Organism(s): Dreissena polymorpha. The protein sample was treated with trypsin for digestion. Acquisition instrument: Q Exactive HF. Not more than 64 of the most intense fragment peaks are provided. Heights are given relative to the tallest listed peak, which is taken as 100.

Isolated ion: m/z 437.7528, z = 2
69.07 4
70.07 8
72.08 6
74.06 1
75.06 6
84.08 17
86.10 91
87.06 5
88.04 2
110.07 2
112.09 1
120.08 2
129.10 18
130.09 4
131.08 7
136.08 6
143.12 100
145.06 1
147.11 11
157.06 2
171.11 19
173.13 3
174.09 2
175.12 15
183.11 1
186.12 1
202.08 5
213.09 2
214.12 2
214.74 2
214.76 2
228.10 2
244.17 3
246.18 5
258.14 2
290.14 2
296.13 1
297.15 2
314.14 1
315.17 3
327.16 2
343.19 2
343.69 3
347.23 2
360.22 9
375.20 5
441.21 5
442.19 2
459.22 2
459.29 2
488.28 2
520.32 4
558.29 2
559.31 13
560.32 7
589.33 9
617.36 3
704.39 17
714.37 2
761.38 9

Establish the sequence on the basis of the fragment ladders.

The precursor is at m/z 437.7528, its charge is 2+, and its neutral mass is 873.491 Da.

For the y series, read from the C-terminus and start from water plus a proton (19.018):
y1 147.11: +128.09 = K
y2 246.18: +99.07 = V
y3 360.22: +114.04 = N
y4 459.29: +99.07 = V
y6 617.36: +158.07 = a gap (could be A + S, or G + T, in either order)
y7 704.39: +87.03 = S
Last y ion to whole peptide (MH+): 170.11 = a gap (could be A + V, or G + L/I, in either order)

The b ladder begins at 1.007 (a proton) and is read from the N-terminus:
b2 171.11: +170.10 = a gap (could be A + V, or G + L/I, in either order)
b3 258.14: +87.03 = S
b4 315.17: +57.03 = G

From b 315.17, y 459.29 and the neutral mass: 101.05 = T

Combined: (170.10 Da)SGTVNVK. These steps give only the mass of each gap.

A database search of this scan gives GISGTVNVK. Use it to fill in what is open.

170.10: GI, 170.106 by calculation
Whole peptide: calculated 873.492 Da, measured 873.491.

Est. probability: 99%
Annotated peaks:
ion	m/z
imm V	72.08
imm T	74.06
imm K-NH3	84.08
imm L/I	86.10
imm N	87.06
y1-H2O	129.10
y1-NH3	130.09
a2	143.12
internal-SG	145.06
y1	147.11
b2	171.11
internal-VN-CO	186.12
internal-VN	214.12
y2	246.18
b3	258.14
b4-H2O	297.15
b4	315.17
y3-NH3	343.19
y7-H2O++	343.69
y3	360.22
y4	459.29
y6	617.36
y7	704.39
Looks chimeric with: IGDTIAER/2 at m/z 437.74, with y1 175.12, y3 375.20, y4 488.28, y5 589.33, y7 761.38